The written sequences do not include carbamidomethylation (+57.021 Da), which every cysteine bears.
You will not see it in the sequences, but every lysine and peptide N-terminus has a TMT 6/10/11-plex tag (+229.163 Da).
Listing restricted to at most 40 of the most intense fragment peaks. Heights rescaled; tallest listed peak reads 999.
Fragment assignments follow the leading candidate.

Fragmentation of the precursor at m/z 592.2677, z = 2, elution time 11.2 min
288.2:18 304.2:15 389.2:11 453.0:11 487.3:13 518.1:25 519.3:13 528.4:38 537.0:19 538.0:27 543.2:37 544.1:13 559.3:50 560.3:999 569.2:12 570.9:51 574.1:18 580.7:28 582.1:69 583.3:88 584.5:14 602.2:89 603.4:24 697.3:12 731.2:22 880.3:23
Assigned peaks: 582.1 (y4), 602.2 (b3 +QED), 731.2 (b4 +E), 583.3 (precursor-H2O^2)
Top candidate: QEDEM(ox)MR (prob. 45%); QEDEMM(ox)R (prob. 45%)
The site of the modification is ambiguous.
Protein: Actin-related protein 2/3 complex subunit 3 (Arpc3, Q9JM76); Residues: 124-130; Protein's organism: Mus musculus

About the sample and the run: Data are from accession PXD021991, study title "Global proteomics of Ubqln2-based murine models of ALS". Species listed for the study: Homo sapiens and Mus musculus. Sample details: material: hippocampus; tmt channels: Ubqln2 knockout and wild type littermates mixed; method: TMT10-plex SPS-MS3, Orbitrap Fusion; fraction: 4. Proteins were subjected to digestion with trypsin. For these spectra the fragmentation method was CID. MS2 resolution: low (0.5 m/z tolerance).